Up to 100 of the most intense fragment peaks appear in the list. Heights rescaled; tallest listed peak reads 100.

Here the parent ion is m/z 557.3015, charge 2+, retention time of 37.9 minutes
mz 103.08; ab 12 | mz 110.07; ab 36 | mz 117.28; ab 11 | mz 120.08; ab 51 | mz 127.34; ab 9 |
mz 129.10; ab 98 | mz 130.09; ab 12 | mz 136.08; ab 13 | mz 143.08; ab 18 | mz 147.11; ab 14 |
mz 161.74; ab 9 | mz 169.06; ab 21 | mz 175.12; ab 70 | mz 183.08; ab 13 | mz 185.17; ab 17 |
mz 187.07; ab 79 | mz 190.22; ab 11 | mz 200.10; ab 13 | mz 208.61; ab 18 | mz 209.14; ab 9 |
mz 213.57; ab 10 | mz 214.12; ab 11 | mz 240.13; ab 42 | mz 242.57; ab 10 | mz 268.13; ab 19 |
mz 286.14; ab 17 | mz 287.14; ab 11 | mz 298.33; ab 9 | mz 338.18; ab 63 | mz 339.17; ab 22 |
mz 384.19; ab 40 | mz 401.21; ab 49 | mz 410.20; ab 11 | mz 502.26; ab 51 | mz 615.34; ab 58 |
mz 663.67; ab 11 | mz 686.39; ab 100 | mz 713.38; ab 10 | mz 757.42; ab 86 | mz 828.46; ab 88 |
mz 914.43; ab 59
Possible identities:
  EGVAAALTPER, probability 99%
Chemical formula: C47H80N14O17
Calculated mass: 1112.5826 Da
Precursor mass error: +5.3 ppm
Matched intensity: 58%
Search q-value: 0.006
Protein's organism: Homo sapiens
Cleavage: one end was not made by the enzyme
Residues whose order the peaks leave open: E1-G2, P9-E10
Ion assignments: 175.12 y1, 401.21 y3, 502.26 y4, 615.34 y5, 686.39 y6, 757.42 y7, 828.46 y8, 187.07 b2, 286.14 b3, 713.38 b8, 287.14 y2-NH3, 384.19 y3-NH3, 169.06 b2-H2O, 268.13 b3-H2O, 339.17 b4-H2O, 410.20 b5-H2O, 143.08 int. AA, 214.12 int. AAA

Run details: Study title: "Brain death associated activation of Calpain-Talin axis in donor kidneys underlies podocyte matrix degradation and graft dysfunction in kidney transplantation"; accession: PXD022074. The sample derives from Homo sapiens. Experimental condition: run type: fraction series; material: kidney cortex biopsy, pooled; fraction: gel slice 05. The protein sample was treated with trypsin for digestion. The data come from Q Exactive HF.